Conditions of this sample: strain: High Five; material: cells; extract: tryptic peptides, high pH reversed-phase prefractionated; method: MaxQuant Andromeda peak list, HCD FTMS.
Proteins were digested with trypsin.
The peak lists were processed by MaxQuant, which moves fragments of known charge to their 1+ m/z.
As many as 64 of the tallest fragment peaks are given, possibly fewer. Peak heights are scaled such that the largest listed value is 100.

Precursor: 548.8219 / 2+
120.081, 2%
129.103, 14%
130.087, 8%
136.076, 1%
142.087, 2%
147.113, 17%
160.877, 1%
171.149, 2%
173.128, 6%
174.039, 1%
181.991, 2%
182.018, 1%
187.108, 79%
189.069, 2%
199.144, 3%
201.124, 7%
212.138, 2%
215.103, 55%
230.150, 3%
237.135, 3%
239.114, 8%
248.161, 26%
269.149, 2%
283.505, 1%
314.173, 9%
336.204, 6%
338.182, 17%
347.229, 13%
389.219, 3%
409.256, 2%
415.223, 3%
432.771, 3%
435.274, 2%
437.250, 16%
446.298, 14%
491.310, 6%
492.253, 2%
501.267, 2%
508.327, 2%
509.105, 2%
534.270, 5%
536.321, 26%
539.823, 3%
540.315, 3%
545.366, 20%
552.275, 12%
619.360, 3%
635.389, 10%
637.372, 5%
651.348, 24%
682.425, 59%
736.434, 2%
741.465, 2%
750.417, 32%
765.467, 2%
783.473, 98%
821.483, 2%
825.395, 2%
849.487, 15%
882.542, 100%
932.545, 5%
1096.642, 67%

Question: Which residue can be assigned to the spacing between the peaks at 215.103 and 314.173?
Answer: With a residue mass of 99.068, valine (V) matches the gap of 99.070.

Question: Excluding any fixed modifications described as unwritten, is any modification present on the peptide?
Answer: No modifications to list.

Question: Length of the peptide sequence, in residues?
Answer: 10 residues long.

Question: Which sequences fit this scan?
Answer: DVVTHVVVTK
How sure: 0.99

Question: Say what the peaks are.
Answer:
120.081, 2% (n/a)
129.103, 14% (y1-H2O)
130.087, 8% (y1-NH3)
136.076, 1% (n/a)
142.087, 2% (n/a)
147.113, 17% (y1)
160.877, 1% (n/a)
171.149, 2% (int VV-CO)
173.128, 6% (int VT-CO)
174.039, 1% (n/a)
181.991, 2% (n/a)
182.018, 1% (n/a)
187.108, 79% (a2)
189.069, 2% (n/a)
199.144, 3% (int VV)
201.124, 7% (int VT)
212.138, 2% (n/a)
215.103, 55% (b2)
230.150, 3% (y2-H2O)
237.135, 3% (int HV)
239.114, 8% (int TH)
248.161, 26% (y2)
269.149, 2% (n/a)
283.505, 1% (n/a)
314.173, 9% (b3)
336.204, 6% (int HVV)
338.182, 17% (int VTH)
347.229, 13% (y3)
389.219, 3% (n/a)
409.256, 2% (n/a)
415.223, 3% (b4)
432.771, 3% (y8-H2O 2+)
435.274, 2% (int HVVV)
437.250, 16% (int VVTH)
446.298, 14% (y4)
491.310, 6% (y9 2+)
492.253, 2% (n/a)
501.267, 2% (n/a)
508.327, 2% (n/a)
509.105, 2% (n/a)
534.270, 5% (b5-H2O)
536.321, 26% (n/a)
539.823, 3% (n/a)
540.315, 3% (n/a)
545.366, 20% (y5)
552.275, 12% (b5)
619.360, 3% (n/a)
635.389, 10% (n/a)
637.372, 5% (n/a)
651.348, 24% (b6)
682.425, 59% (y6)
736.434, 2% (n/a)
741.465, 2% (n/a)
750.417, 32% (b7)
765.467, 2% (y7-H2O)
783.473, 98% (y7)
821.483, 2% (a8)
825.395, 2% (n/a)
849.487, 15% (b8)
882.542, 100% (y8)
932.545, 5% (n/a)
1096.642, 67% (precursor)

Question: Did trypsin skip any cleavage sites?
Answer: None.

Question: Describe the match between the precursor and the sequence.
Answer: Calculated m/z 548.8217 implies an error of +0.4 ppm.

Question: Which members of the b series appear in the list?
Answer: b2, b3, b4, b5, b6, b7 and b8.